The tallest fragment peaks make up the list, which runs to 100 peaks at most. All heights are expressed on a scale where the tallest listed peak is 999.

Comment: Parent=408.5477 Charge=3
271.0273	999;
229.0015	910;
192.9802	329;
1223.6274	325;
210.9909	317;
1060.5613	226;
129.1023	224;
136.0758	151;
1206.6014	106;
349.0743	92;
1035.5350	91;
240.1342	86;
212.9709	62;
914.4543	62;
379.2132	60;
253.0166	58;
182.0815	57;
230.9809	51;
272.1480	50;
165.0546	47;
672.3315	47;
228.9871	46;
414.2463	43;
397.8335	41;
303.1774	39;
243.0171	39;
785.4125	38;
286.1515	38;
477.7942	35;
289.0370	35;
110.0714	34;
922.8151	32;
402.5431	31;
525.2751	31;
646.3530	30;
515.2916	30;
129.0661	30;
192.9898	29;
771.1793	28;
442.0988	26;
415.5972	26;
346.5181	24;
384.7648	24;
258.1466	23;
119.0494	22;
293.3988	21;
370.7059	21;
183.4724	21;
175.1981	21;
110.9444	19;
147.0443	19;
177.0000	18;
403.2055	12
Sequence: REKEEIEKY (fairly high, 90%)
Chemical formula: C53H86N14O19; Theoretical neutral mass: 1222.6194 Da; Explained intensity: 17%; Bonds covered: 7 of 8; Species: Homo sapiens; Residues the ladder does not order: R1-E2
Fragment ions: 136.0758 = Imm-Y; 182.0815 = y_1+; 272.1480 = b_4++; 286.1515 = b_2+; 402.5431 = parent-H2O+++; 414.2463 = b_3+; 525.2751 = b_4-H2O+; 672.3315 = b_5+; 785.4125 = b_6+; 914.4543 = b_7+; 1223.6274 = parent+

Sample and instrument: Species sampled: Homo sapiens. Recorded for this sample: material: primary tumor tissue (large intestine); clinical group: colorectal adenocarcinoma; extract: HLA class I peptides (W6/32 immunoprecipitation). Keep in mind that nobody digested this sample with a protease before measuring it. Source instrument: Orbitrap Ascend.